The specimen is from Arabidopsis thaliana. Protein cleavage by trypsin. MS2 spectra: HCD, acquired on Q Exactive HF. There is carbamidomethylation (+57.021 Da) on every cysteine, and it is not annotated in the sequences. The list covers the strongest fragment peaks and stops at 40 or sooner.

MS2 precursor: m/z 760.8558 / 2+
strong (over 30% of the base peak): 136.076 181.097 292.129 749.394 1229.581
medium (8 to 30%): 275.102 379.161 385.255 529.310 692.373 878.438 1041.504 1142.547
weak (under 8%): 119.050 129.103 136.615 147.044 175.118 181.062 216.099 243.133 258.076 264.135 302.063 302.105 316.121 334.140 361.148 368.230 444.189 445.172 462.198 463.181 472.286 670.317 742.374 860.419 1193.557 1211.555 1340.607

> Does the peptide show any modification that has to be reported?
No reportable modification.

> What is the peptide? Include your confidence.
YQSTYEGYGSPIR (near certain)

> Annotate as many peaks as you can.
175.118 is y1, 385.255 is y3, 472.286 is y4, 529.310 is y5, 692.373 is y6, 749.394 is y7, 878.438 is y8, 1041.504 is y9, 1142.547 is y10, 1229.581 is y11, 292.129 is b2, 379.161 is b3, 368.230 is y3-NH3, 860.419 is y8-H2O, 1340.607 is y12-NH3, 670.317 is y12-H2O++, 275.102 is b2-NH3, 361.148 is b3-H2O, 462.198 is b4-H2O, 463.181 is b4-NH3, 264.135 is a2, 216.099 is int(QS), 136.076 is Imm-Y